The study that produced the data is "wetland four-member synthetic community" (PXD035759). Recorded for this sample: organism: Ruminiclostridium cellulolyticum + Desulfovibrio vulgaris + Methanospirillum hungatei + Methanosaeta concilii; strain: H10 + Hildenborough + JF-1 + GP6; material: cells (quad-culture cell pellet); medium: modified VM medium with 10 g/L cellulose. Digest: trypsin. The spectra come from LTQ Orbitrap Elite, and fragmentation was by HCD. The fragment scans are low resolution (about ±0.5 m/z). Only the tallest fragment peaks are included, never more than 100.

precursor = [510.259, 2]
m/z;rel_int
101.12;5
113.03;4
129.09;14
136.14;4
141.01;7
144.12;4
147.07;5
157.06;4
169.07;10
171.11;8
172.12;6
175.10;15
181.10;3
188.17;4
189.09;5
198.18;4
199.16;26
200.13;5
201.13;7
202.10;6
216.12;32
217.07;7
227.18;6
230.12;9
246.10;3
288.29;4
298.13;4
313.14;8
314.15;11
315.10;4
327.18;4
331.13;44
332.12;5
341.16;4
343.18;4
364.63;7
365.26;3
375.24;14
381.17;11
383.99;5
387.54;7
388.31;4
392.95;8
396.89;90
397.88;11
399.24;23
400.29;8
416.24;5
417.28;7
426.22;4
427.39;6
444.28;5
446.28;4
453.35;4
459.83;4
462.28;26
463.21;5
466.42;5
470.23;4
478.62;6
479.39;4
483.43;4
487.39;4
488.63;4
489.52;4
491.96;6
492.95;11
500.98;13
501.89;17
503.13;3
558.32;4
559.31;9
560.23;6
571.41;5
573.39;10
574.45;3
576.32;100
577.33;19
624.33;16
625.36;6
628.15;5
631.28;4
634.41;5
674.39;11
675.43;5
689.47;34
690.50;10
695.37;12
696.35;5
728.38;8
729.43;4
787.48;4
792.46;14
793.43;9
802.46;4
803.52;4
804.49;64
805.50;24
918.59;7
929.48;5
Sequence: TNDINSSIR
Est. probability: 99%
Other possibilities: none
Mods: none
Elemental formula: C40H70N14O17
Bonds covered: 7 of 8
Precursor neutral mass: 1018.503 Da
Order not shown by the fragments: T1-N2
Annotation:
175.10,y1
288.29,y2
375.24,y3
462.28,y4
576.32,y5
689.47,y6
804.49,y7
216.12,b2
331.13,b3
559.31,y5-NH3
198.18,b2-H2O
199.16,b2-NH3
313.14,b3-H2O
314.15,b3-NH3
426.22,b4-H2O
188.17,a2
463.21,y4 iso1
577.33,y5 iso1
690.50,y6 iso1
805.50,y7 iso1